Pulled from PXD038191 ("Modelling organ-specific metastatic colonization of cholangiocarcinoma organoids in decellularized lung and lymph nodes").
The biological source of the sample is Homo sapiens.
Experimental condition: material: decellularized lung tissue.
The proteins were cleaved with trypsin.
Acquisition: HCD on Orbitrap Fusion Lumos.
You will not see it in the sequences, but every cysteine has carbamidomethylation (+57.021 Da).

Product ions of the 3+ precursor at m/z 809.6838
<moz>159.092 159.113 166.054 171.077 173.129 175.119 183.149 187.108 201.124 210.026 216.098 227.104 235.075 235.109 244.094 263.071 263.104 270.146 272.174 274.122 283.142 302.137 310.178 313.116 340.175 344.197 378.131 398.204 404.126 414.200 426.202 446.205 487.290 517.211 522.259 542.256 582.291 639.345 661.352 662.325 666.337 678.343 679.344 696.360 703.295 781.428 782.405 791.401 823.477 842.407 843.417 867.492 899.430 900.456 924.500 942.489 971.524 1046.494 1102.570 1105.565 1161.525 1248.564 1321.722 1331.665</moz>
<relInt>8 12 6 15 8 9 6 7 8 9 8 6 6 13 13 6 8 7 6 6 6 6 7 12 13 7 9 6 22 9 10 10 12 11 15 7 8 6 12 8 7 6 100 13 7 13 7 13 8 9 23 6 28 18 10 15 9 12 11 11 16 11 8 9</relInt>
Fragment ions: y5 = 582.291 | y6 +P = 679.344 | y6++ = 340.175 | y7 +Y = 842.407 | y8 +G = 899.430 | y9 +F = 1046.494 | y10 +N(deam) = 1161.525 | y11 +S = 1248.564 | b2 +NE = 244.094 | b3 +C = 404.126 | b4 +L = 517.211 | b5 +W = 703.295 | y3-H2O = 344.197 | a2 = 216.098 | internal PGYQ = 446.205 | immonium W = 159.092
Best candidate: NECLWTDM(ox)LSN(deam)FGYPGYQSK
Confidence in the match: 95%
Formula: C107H151N25O36S2; Share of listed intensity explained: 38%; Bond coverage: 11 of 19; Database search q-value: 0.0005; Protein's organism: Homo sapiens; Neutral mass: 2426.030 Da; Order not fixed by the main ion series: N1-E2, T6-L9, G16-K20